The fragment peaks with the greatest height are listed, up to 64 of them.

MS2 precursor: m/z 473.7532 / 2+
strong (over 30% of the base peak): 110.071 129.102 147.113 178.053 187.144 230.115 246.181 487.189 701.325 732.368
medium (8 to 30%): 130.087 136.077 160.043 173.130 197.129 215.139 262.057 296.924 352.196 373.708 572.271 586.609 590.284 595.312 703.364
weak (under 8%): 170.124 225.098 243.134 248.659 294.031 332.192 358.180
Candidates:
1) TLHSFDVK	95%
Formula: C43H67N11O13
Intensity explained: 64%
Cleavages seen: 4 of 7
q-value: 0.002
Protein: ATP-dependent RNA helicase DDX1 (DDX1, Q92499)
Cleavage: one end was not made by the enzyme
Order not shown by the fragments: T1-L2, S4-D6
Peak annotations:
y1 147.113
y2 246.181
y5 595.312
y6 732.368
b2 215.139
b3 352.196
b6 701.325
y1-H2O 129.102
y1-NH3 130.087
b2-H2O 197.129
a2 187.144
HS internal 225.098
imm. H 110.071

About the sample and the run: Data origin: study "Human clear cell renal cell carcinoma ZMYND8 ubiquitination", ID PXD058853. Origin (species): Homo sapiens. The sample: strain: HEK293T; material: cell lysate immunoprecipitate; genotype: overexpression of tagged ZMYND8, ubiquitin and SPOP. The protein sample was treated with trypsin for digestion. MS instrument: LTQ Orbitrap Elite. The peak lists were processed by MaxQuant, which moves fragments of known charge to their 1+ m/z.